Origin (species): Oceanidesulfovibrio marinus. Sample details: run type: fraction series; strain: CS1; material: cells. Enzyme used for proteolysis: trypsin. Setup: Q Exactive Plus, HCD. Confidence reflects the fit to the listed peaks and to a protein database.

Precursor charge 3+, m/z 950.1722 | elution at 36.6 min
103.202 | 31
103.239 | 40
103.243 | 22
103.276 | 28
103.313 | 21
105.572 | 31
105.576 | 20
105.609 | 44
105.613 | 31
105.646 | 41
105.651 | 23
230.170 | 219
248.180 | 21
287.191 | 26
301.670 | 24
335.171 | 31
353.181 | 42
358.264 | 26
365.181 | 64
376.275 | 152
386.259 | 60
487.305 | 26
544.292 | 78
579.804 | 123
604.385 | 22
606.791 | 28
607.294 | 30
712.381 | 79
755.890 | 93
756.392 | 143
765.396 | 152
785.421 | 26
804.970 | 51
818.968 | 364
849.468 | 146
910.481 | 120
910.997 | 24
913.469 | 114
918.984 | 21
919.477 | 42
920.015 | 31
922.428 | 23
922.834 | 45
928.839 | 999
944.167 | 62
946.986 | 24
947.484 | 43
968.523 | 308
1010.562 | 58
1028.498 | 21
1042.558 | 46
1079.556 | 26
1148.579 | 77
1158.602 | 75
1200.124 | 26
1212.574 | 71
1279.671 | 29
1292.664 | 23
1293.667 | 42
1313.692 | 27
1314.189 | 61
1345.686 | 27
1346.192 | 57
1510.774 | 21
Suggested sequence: (tmt)-GVTYDSGGLSLK(tmt)PSN(deam)SM(ox)ATMK(tmt)
Estimated confidence: 50%
Alternative assignments: (tmt)-GVTYDSGGLSLK(tmt)PSN(deam)SMATM(ox)K(tmt) - 45%
Measured neutral mass: 2847.495 Da
Labelled peaks, taking the likeliest candidate:
928.839	prec-CH4SO+++
818.968	b12++
968.523	b15++
230.170	whole tag
765.396	b5+
376.275	y1+
849.468	y6-CH4SO+
913.469	y6+
1148.579	b10-H2O+
1212.574	y9+
944.167	prec-H2O+++
386.259	b2+
1010.562	y16-CH4SO++
1042.558	y16++
607.294	y9++ isotope
1279.671	b11+
606.791	y9++
487.305	b3+
358.264	a2+
1079.556	b9+
287.191	b1+
785.421	y10++
1028.498	y7+